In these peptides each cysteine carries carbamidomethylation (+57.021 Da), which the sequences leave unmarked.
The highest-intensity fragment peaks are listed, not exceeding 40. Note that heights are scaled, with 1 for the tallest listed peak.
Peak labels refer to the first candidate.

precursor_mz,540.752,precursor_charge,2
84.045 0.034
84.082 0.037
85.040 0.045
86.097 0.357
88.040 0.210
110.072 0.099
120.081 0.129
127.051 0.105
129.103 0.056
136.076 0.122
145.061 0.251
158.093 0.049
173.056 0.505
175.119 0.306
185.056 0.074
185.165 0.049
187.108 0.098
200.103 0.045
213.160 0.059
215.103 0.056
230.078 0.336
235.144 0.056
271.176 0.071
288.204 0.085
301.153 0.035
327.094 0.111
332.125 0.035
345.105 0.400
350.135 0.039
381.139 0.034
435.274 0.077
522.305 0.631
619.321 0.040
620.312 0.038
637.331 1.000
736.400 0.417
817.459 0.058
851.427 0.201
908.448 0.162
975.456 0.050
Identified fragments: y5 (637.331), y4 (522.305), b2 (173.056), y6 (736.400), b4 (345.105), imm(L/I) (86.097), b3 (230.078), y1 (175.119), a2 (145.061), a1 (88.040), y7 (851.427), y8 (908.448), imm(F) (120.081), b4-H2O (327.094), internal-DV-CO (187.108), y2 (288.204), y3 (435.274), y2-NH3 (271.176), internal-DV (215.103), y1-NH3 (158.093), y5-H2O (619.321), internal-DSF (350.135), internal-DSF-H2O (332.125)
Rank 1: DGGDVDSFIR (0.99)
Modified residues: none; Molecular formula: C45H69N13O18; Calculated monoisotopic mass: 1079.4884 Da; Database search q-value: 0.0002; Protein's organism: Streptomyces rimosus; Observed mass: 1079.489 Da; Residues whose order the peaks leave open: D1-G2

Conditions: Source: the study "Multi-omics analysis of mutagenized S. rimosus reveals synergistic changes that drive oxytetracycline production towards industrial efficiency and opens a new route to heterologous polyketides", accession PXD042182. The origin of the sample is Streptomyces rimosus subsp. rimosus. Sample details: material: cells. Peptides were generated by digestion with trypsin. The mass spectrometer was Q Exactive HF. Fragment peaks have been charge-reduced to 1+ wherever their charge could be determined.